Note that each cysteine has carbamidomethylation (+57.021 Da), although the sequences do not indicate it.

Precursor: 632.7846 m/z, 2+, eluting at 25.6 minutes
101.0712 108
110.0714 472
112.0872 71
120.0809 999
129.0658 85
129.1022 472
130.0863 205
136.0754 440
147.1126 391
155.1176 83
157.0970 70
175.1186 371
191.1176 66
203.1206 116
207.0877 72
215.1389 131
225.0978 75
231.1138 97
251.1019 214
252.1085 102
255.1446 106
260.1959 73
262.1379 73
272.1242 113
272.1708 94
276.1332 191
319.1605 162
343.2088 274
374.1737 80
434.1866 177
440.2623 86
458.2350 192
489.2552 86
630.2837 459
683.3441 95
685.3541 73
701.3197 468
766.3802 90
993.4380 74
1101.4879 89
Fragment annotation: 110.07 [immonium H], 129.10 [a_2], 130.09 [y_1-NH3], 136.08 [immonium Y], 147.11 [y_1], 157.10 [b_2], 272.12 [b_3], 440.26 [y_4], 683.34 [y_6], 766.38 [y_7-CH4SO], 993.44 [y_8], 1101.49 [y_10-CH4SO]
What it could be:
  VGDYM[Oxidation]ENHGVK (confidence 0.99)
Calculated monoisotopic mass: 1263.5554 Da
Mass error: -0.6 ppm
Explained intensity: 34%
Cleavages seen: 5 of 10
Neutral mass: 1263.555 Da
Order not fixed by the main ion series: V1-G2, Y4-M5, E6-N7, H8-V10

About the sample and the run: The sample originates from Schistosoma mansoni. Conditions of this sample: material: male posterior third (back end); time: adult, 45 days after mouse infection; sex: male. The sample was digested using trypsin.